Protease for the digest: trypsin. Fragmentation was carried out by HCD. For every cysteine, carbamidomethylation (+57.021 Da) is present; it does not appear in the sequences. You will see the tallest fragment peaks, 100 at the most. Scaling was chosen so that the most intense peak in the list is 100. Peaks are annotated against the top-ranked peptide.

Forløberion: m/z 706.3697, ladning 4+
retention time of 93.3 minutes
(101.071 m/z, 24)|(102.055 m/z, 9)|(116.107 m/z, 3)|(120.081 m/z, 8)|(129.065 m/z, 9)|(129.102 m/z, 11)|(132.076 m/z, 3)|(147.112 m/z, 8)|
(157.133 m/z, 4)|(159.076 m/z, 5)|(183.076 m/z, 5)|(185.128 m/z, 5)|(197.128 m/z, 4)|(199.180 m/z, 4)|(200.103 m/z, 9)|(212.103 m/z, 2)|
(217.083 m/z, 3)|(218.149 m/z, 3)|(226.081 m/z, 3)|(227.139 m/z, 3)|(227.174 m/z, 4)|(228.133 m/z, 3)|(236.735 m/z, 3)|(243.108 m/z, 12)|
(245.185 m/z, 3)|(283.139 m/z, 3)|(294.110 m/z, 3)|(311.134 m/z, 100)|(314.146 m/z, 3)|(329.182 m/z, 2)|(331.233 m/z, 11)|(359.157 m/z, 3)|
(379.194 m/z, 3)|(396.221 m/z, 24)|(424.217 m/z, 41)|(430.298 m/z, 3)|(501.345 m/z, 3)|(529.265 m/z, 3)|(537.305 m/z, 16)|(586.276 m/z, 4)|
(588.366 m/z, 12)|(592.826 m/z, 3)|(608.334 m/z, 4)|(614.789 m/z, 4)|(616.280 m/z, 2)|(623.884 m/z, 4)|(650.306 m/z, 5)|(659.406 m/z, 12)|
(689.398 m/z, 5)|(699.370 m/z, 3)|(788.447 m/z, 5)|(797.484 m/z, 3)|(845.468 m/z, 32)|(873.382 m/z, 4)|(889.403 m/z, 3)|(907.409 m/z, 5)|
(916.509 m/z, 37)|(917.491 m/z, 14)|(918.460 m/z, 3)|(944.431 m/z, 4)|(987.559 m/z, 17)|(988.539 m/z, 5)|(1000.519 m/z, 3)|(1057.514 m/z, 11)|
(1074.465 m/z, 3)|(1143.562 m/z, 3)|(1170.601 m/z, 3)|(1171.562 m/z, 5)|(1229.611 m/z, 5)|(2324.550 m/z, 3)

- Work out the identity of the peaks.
  101.07 (immonium Q) | 102.06 (immonium E) | 129.07 (AG internal) | 129.10 (y1-H2O) | 147.11 (y1) | 157.13 (LA-CO internal) | 159.08 (AS internal) | 183.08 (b2) | 185.13 (LA internal) | 199.18 (IL-CO internal) | 200.10 (AQ internal) | 217.08 (SE internal) | 218.15 (y2) | 227.17 (IL internal) | 228.13 (IN internal) | 243.11 (NQ internal) | 283.14 (a3) | 294.11 (b3-NH3) | 311.13 (b3) | 314.15 (NQA internal) | 329.18 (AEK internal) | 331.23 (y3) | 359.16 (ASEA internal) | 396.22 (a4) | 424.22 (b4) | 430.30 (y4) | 501.35 (y5) | 537.31 (b5) | 588.37 (y6) | 608.33 (b6) | 659.41 (y7) | 788.45 (y8) | 845.47 (y9) | 916.51 (y10) | 918.46 (b17²⁺) | 987.56 (y11) | 1143.56 (y23²⁺)

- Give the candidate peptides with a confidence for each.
  (pyro)-QAQILASEAEKAEQINQAAGEASAVLAK (high)